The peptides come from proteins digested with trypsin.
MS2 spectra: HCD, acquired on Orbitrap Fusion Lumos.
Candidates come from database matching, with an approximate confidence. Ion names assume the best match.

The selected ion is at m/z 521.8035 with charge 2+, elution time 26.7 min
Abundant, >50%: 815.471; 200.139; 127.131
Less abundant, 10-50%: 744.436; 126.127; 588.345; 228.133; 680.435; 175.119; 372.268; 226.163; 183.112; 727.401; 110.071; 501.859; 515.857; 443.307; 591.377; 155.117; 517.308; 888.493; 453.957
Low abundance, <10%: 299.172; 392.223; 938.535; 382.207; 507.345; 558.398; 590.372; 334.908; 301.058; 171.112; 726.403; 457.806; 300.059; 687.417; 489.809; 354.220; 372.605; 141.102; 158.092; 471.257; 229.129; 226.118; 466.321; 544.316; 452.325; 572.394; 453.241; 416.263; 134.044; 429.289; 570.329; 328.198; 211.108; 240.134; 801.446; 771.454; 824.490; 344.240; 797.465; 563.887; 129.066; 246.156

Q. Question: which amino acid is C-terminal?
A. It is arginine (R).

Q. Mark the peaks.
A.
175.12 → y1
246.16 → y2
416.26 → y4
517.31 → y5
588.35 → y6
687.42 → y7
744.44 → y8
815.47 → y9
228.13 → b2
299.17 → b3
158.09 → y1-NH3
229.13 → y2-NH3
328.20 → y3-NH3
570.33 → y6-H2O
727.40 → y8-NH3
211.11 → b2-NH3
200.14 → a2
129.07 → internal AG
171.11 → internal VA

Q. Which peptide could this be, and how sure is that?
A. NIAGVATAVAR [0.99]

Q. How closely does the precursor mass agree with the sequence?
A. The theoretical value, m/z 521.8038, yields a relative error of -0.6 ppm.

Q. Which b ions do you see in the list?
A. b2 and b3.

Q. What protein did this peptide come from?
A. Circadian input-output histidine kinase CikA (KCV87_30010, A0AA45R7X1), residues 454 to 464.

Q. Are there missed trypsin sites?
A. Zero.